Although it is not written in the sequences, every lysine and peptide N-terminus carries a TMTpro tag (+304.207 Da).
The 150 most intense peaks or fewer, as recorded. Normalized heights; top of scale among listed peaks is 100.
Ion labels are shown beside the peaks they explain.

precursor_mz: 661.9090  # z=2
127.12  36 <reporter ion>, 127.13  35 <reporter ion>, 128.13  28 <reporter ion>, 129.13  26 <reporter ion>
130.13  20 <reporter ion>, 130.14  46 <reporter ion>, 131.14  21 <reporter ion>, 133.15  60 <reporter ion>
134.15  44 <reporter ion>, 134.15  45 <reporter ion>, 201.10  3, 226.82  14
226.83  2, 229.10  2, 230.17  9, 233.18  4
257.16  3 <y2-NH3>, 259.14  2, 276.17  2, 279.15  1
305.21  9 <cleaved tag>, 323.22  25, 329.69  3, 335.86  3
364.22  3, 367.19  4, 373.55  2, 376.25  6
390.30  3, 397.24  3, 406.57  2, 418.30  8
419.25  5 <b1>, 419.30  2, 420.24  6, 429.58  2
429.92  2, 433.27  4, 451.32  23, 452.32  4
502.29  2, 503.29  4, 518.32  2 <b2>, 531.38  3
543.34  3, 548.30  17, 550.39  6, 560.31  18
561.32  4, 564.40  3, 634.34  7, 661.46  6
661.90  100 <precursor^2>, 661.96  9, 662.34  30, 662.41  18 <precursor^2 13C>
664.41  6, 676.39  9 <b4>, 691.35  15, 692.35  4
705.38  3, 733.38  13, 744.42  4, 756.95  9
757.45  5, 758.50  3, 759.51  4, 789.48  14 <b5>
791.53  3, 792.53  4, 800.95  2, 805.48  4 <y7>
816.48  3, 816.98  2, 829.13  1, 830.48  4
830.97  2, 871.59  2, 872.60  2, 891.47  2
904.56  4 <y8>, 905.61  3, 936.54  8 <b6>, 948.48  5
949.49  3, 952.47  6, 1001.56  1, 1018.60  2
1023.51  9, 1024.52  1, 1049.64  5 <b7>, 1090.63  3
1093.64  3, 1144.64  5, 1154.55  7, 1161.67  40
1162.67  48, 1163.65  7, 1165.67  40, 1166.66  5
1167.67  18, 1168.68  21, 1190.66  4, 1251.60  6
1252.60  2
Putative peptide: NVSALFLVR, probable
PTMs: only the fixed ones; Mass error: -0.6 ppm; Matched intensity: 48%; Bond coverage: 6 of 8; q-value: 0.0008; Precursor neutral mass: 1321.803 Da

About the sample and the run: The peptides result from digestion with trypsin. The instrument used was Orbitrap Fusion Lumos.